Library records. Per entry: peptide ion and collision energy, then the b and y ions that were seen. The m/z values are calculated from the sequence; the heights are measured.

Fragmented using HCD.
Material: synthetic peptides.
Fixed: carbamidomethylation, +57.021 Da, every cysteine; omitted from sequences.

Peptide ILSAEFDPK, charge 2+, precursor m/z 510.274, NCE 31
147.113 <4> "y1"
227.175 <24> "b2"
244.166 <81> "y2"
314.207 <3> "b3"
359.193 <4> "y3"
397.190 <1> "y7(2+)"
506.261 <6> "y4"
514.287 <1> "b5"
635.304 <7> "y5"
706.341 <9> "y6"
776.383 <2> "b7"
793.373 <100> "y7"
906.457 <21> "y8"

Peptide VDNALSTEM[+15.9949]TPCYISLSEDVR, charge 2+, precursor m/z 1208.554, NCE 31
175.119 <15> "y1"
274.187 <45> "y2"
329.146 <13> "b3"
389.214 <5> "y3"
400.183 <24> "b4"
513.267 <6> "b5"
605.289 <26> "y5"
718.373 <6> "y6"
805.405 <56> "y7"
918.489 <18> "y8"
1081.552 <5> "y9"
1338.636 <100> "y11"
1439.683 <23> "y12"
1586.719 <6> "y13"
1715.761 <6> "y14"
1903.841 <14> "y16"

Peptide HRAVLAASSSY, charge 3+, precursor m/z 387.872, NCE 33
182.081 <100> "y1"
183.106 <3> "b3(2+)"
232.640 <15> "b4(2+)"
269.113 <12> "y2"
289.182 <39> "b5(2+)"
324.701 <87> "b6(2+)"
360.219 <38> "b7(2+)"
365.204 <4> "b3"
403.735 <6> "b8(2+)"
447.251 <5> "b9(2+)"
464.273 <33> "b4"
577.357 <40> "b5"
648.394 <78> "b6"
719.431 <32> "b7"

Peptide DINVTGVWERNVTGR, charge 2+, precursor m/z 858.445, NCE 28
175.119 <5> "y1"
229.118 <4> "b2"
232.140 <1> "y2"
333.188 <3> "y3"
343.161 <14> "b3"
432.257 <1> "y4"
442.230 <6> "b4"
509.265 <1> "y8(2+)"
543.277 <3> "b5"
546.299 <4> "y5"
558.799 <1> "y9(2+)"
587.310 <2> "y10(2+)"
600.299 <2> "b6"
637.834 <2> "y11(2+)"
687.368 <4> "y12(2+)"
692.354 <1> "b12(2+)"
699.367 <4> "b7"
702.401 <8> "y6"
744.389 <5> "y13(2+)"
800.931 <100> "y14(2+)"
831.443 <1> "y7"
885.446 <2> "b8"
1014.489 <2> "b9"
1017.522 <2> "y8"
1170.590 <2> "b10"
1274.660 <1> "y11"
1383.702 <2> "b12"
1484.749 <1> "b13"
1541.771 <3> "b14"